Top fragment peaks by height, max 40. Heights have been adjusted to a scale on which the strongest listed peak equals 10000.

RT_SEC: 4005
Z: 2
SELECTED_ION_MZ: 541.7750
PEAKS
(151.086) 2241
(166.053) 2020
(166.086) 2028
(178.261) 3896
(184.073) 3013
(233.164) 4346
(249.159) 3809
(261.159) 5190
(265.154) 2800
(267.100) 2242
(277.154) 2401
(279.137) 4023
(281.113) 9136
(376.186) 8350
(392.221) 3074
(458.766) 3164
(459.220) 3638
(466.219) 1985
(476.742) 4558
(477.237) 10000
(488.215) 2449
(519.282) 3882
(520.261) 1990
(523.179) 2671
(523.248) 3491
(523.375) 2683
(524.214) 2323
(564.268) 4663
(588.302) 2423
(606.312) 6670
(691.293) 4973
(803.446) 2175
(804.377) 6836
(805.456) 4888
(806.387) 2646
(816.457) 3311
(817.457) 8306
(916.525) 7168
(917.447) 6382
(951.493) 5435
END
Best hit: IYIESPITM[+15.9949] [near certain]
Chemical formula: C49H79N9O16S
Error: -1.0 ppm
Intensity explained: 25%
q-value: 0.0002
Observed mass: 1081.535 Da
Order not fixed by the main ion series: I1-Y2, I3-E4, P6-I7
Peak assignments: 166.05 -> y1; 249.16 -> a2; 267.10 -> y2; 277.15 -> b2; 477.24 -> y4; 519.28 -> b4; 564.27 -> y5; 588.30 -> b5-18; 606.31 -> b5; 816.46 -> b7

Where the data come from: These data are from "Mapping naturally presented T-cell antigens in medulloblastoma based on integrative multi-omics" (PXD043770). Sample organism: Homo sapiens. Sample conditions: material: brain tumor tissue; clinical group: medulloblastoma; extract: HLA class I immunoprecipitation (W6/32). Protease: none. Run on Orbitrap Fusion Lumos, fragmented with CID.